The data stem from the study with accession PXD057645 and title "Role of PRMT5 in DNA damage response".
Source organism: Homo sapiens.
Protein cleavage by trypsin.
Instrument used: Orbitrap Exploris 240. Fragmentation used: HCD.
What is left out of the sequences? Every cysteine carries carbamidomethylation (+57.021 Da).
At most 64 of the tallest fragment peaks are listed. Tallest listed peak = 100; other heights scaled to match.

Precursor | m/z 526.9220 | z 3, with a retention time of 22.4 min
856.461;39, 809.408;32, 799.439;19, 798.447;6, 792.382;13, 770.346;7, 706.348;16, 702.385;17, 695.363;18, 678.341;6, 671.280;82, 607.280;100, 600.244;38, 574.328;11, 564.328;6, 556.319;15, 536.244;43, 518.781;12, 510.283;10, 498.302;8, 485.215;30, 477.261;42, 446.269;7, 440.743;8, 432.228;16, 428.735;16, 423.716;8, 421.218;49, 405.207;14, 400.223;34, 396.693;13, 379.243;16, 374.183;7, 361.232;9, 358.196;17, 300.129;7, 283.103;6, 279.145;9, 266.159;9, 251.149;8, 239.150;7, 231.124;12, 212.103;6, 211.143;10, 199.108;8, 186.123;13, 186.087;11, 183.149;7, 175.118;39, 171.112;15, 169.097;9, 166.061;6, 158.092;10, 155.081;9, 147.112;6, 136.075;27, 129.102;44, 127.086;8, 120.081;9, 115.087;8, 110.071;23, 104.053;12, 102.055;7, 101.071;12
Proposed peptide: KHIMGQNVADYM[Oxidation]R 99%
PTMs: oxidation on M12 | Calculated monoisotopic mass: 1577.7443 Da | Intensity explained: 56% | Protein match: Large ribosomal subunit protein uL18 (RPL5, P46777) | Residues: 197-209 | Measured neutral mass: 1577.744 Da | Residues whose order the peaks leave open: K1-H2, G5-Q6, Y11-M12
Interpreted peaks:
y5-CH4SO	607.280
y5	671.280
y3-CH4SO	421.218
y4-CH4SO	536.244
y1	175.118
y4	600.244
b7	809.408
y3	485.215
imm. Y	136.075
imm. H	110.071
b6	695.363
b3	379.243
y6-CH4SO	706.348
b7^2+	405.207
b7-NH3^2+	396.693
b7-NH3	792.382
imm. M	104.053
imm. Q	101.071
y1-NH3	158.092
b4	510.283
b2	266.159
b3-H2O	361.232
y6	770.346
internal GQN	300.129
b6-NH3	678.341